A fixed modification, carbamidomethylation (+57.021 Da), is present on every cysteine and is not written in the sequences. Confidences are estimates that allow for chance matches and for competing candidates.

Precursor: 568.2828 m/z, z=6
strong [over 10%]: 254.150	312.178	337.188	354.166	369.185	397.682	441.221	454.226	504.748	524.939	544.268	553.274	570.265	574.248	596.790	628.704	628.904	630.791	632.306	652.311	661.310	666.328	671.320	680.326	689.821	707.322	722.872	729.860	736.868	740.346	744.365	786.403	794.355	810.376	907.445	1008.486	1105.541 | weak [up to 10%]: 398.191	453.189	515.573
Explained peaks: y2 (312.178), y3 (441.221), y4 (570.265), y5 (707.322), y5++ (354.166), y6 (794.355), y6++ (397.682), y7 (907.445), y7++ (454.226), y8 (1008.486), y8++ (504.748), y9 (1105.541), y9++ (553.274), y9+++ (369.185), y10++ (596.790), y10+++ (398.191), y11++ (661.310), y12++ (689.821), y13++ (740.346), b12++ (680.326), b13++ (736.868), b14++ (786.403), y9-H2O++ (544.268), y11-H2O++ (652.311), y15-H2O++ (810.376), b12-H2O++ (671.320), internal PVG (254.150), internal EWH (453.189)
Proposed peptides:
1. LVEWHVEQGSHGLVPVGTTGESPTLSHEEHR (confidence 99%)
Modified residues: none | Formula: C148H226N44O49 | Precursor mass error: -0.4 ppm | Share of listed intensity explained: 84% | Cleavages seen: 15 of 30 | Protein: 4-hydroxy-tetrahydrodipicolinate synthase (dapA, A1AZX2) | Residues: 27-57 | Neutral mass: 3403.653 Da

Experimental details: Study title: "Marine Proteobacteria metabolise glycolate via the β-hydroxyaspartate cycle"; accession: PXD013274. The sample was taken from Paracoccus denitrificans PD1222. Recorded for this sample: strain: PD1222; material: cells; time: mid-exponential phase; extract: SDS lysate, tryptic peptides (SP3). Protease used: trypsin. The experiment used Q Exactive as its mass spectrometer.